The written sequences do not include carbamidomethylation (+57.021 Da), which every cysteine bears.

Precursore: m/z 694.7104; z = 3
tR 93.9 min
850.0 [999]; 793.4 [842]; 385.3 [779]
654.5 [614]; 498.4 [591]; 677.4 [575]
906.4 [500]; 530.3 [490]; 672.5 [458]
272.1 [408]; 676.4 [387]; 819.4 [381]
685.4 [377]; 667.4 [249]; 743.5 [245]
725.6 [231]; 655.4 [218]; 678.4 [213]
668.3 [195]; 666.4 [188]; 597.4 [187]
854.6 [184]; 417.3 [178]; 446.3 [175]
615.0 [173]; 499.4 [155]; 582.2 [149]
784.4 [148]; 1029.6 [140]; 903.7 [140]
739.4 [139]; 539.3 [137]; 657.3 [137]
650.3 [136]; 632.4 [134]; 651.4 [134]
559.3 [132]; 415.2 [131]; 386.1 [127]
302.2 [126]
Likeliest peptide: TCAILMEPIQAEAGVLIPR (low) or TCALLMEPIQAEAGVLIPR (low)
Neutral mass: 2081.109 Da
Identified fragments, assuming the first: 272.1 -> y2, 385.3 -> y3, 498.4 -> y4, 597.4 -> y5, 654.5 -> y6, 725.6 -> y7, 854.6 -> y8, 632.4 -> y12++, 446.3 -> b4, 559.3 -> b5, 819.4 -> b7, 1029.6 -> b9, 615.0 -> b11++, 743.5 -> b14++, 906.4 -> b17++, 386.1 -> y3 M+1, 499.4 -> y4 M+1, 655.4 -> y6 M+1

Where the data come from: The sample was prepared from Myxococcus xanthus DK 1622. Experimental condition: strain: DK1622; material: colony cells from interaction zone; medium: CTT agar (1.5%); pairing: wild type with wild type (non-boundary); genotype: wild type. For digestion, trypsin was used. MS instrument: LTQ Orbitrap Velos | fragmentation: CID. Fragment masses are of low resolution, good to about 0.5 m/z.